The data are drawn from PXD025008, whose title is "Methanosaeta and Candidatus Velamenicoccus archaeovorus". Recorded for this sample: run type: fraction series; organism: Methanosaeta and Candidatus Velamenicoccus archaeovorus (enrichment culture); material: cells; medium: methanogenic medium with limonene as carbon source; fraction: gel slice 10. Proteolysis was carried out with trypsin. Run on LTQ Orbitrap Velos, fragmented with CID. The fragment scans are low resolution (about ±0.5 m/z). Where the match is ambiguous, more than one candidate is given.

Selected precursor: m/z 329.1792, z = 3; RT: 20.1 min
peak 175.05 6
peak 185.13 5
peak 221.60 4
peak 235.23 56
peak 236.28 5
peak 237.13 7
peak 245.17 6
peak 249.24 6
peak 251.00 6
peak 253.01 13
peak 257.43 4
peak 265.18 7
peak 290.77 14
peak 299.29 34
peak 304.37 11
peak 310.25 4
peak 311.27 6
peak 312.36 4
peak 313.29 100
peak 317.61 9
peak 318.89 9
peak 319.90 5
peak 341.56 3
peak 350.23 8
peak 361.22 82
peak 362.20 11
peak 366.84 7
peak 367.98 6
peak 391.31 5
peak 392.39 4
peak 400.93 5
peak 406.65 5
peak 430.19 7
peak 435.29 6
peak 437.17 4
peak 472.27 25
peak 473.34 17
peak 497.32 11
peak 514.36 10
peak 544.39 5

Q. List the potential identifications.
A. VHIFQGER (99%)

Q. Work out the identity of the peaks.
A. 175.05 = y1, 237.13 = b2, 245.17 = y4++, 249.24 = b4++, 304.37 = b5-H2O++ or y2, 313.29 = b5++, 318.89 = y5++, 350.23 = b3, 361.22 = y3, 362.20 = y3 M+1, 472.27 = y4-NH3, 497.32 = b4

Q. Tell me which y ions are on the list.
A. y1, y3, y4 and y5.